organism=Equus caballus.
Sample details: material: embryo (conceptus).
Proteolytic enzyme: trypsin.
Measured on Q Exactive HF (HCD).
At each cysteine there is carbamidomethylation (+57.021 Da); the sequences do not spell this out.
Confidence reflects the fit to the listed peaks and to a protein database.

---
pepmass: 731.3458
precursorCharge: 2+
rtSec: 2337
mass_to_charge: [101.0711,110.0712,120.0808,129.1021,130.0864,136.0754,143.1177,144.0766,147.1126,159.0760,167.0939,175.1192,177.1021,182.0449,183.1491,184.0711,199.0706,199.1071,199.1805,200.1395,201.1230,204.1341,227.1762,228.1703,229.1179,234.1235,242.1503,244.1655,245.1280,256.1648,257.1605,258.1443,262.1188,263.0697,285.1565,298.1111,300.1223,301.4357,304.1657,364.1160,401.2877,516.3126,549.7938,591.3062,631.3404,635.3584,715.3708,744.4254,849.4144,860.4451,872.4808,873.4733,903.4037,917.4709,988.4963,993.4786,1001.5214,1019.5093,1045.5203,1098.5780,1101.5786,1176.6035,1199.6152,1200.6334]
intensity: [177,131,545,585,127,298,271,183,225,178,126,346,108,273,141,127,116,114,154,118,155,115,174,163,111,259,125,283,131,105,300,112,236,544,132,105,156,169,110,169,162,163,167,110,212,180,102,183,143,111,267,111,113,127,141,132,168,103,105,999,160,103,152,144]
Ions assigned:
imm. Q	101.0711
y1	175.1192
b2-CH4SO	199.0706
b2	263.0697
b3	364.1160
y3	401.2877
y4	516.3126
y9(2+)	549.7938
y10-H2O(2+)	591.3062
y5	631.3404
y6	744.4254
y7	872.4808
y8	1001.5214
y9	1098.5780
y10	1199.6152
Shortlist:
* DM(ox)TPEQLDDILR (0.99)
Molecular formula: C60H100N16O24S | Error: -3.2 ppm | Explained intensity: 32% | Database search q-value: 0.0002 | From protein: Sodium/potassium-transporting ATPase subunit alpha-1 (ATP1A1, P18907) | Position in protein: 670-681 | Taxon: Equus caballus | Measured neutral mass: 1460.677 Da